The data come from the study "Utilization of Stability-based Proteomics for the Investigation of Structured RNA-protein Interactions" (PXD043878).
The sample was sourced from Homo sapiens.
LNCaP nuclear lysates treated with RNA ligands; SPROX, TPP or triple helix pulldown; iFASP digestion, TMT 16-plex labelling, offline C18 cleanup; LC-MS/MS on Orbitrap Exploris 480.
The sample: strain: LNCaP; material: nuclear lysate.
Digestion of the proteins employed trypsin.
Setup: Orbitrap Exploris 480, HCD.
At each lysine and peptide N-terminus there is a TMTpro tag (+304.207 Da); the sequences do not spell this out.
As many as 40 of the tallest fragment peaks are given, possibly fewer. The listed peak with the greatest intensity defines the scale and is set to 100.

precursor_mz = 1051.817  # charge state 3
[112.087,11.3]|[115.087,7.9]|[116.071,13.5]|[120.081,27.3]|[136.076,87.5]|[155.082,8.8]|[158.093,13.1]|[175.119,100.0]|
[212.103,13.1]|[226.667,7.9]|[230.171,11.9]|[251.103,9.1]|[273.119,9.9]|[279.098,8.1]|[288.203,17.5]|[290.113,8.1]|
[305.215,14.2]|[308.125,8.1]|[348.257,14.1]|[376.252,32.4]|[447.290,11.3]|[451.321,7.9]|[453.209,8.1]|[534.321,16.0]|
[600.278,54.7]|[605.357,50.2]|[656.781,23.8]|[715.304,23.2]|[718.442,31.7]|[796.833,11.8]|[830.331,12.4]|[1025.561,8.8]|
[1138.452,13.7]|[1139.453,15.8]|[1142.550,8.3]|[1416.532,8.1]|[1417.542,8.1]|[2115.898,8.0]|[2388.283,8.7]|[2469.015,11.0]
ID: AASAIYSGYIFDYDYYRDDFYDR
ID confidence: confident
Not ruled out: none
Mods: only the fixed ones | Molecular formula: C141[13C]7H198N30[15N]2O45 | Calculated mass: 3152.4364 Da | Cleavages seen: 12 of 22 | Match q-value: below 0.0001 | Source protein: RNA-binding protein Raly (RALY, Q9UKM9) | Observed mass: 3152.429 Da | Residues whose order the peaks leave open: Y6-G8, Y9-D14, Y15-R17, Y21-D22
Peaks accounted for:
112.087 imm R-17
120.081 imm F
136.076 imm Y
158.093 y1-17
175.119 y1
251.103 int. YS
273.119 y2-17
279.098 int. DY
290.113 int. YSG-18
305.215 tag ion
308.125 int. YSG
348.257 a1
376.252 b1
447.290 b2
453.209 y3
534.321 b3
600.278 y4
605.357 b4
656.781 y9(2+)
715.304 y5
718.442 b5
830.331 y6
1025.561 b8